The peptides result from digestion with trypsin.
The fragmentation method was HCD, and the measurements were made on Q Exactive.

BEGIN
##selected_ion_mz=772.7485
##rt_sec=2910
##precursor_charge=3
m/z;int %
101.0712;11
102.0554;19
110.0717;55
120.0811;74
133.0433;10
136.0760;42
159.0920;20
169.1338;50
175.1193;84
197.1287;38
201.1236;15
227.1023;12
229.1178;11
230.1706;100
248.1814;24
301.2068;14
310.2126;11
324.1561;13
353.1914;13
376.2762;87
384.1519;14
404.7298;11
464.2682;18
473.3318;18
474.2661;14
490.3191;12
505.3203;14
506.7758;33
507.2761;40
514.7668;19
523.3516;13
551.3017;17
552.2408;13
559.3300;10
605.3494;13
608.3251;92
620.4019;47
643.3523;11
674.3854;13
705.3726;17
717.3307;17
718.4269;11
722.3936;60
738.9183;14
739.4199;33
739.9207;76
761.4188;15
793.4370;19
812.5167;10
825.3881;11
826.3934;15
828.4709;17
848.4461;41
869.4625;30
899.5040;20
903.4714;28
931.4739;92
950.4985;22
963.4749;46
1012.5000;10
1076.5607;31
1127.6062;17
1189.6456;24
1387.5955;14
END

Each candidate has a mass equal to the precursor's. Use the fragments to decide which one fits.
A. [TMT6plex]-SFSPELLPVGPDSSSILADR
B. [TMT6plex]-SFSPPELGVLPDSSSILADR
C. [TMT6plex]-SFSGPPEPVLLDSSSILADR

C. Matched b and y ions stand at 8 for A, 8 for B and 14 for C.

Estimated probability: 99%
Peaks accounted for:
m/z 175.1193: y1
m/z 474.2661: y4
m/z 674.3854: y6
m/z 761.4188: y7
m/z 848.4461: y8
m/z 963.4749: y9
m/z 1076.5607: y10
m/z 1189.6456: y11
m/z 464.2682: b2
m/z 551.3017: b3
m/z 608.3251: b4
m/z 705.3726: b5
m/z 931.4739: b7
m/z 1127.6062: b9
m/z 310.2126: int PVL
m/z 324.1561: int PPE
m/z 102.0554: imm(E)
m/z 120.0811: imm(F)
m/z 230.1706: cleaved tag